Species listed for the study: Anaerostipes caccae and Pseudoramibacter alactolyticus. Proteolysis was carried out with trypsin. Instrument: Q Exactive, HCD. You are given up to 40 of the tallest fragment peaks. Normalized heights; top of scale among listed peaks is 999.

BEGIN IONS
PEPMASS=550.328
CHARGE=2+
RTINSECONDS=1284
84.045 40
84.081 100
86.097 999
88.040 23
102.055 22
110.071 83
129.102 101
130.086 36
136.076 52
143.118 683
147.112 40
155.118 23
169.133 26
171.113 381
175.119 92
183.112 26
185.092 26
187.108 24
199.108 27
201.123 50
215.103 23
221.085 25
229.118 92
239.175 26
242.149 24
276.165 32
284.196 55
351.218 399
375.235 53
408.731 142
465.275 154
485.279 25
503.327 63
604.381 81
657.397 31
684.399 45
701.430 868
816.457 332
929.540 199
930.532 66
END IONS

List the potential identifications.
  GIIDPTKVTR (0.99)

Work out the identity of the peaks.
imm L/I	86.097
y6	701.430
a2	143.118
y6 2+	351.218
b2	171.113
y7	816.457
y8	929.540
y8 2+	465.275
y7 2+	408.731
imm K-NH3	84.081
y1	175.119
internal ID	229.118
y5	604.381
y4	503.327
b3	284.196
y3	375.235
internal VT	201.123
y6-NH3	684.399
y2	276.165
internal PT	199.108
internal VT-H2O	183.112
imm D	88.040

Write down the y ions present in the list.
y1, y2, y3, y4, y5, y6, y7 and y8.

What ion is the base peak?
It is imm L/I at m/z 86.097: the immonium ion of leucine or isoleucine.

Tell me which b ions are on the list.
b2 and b3.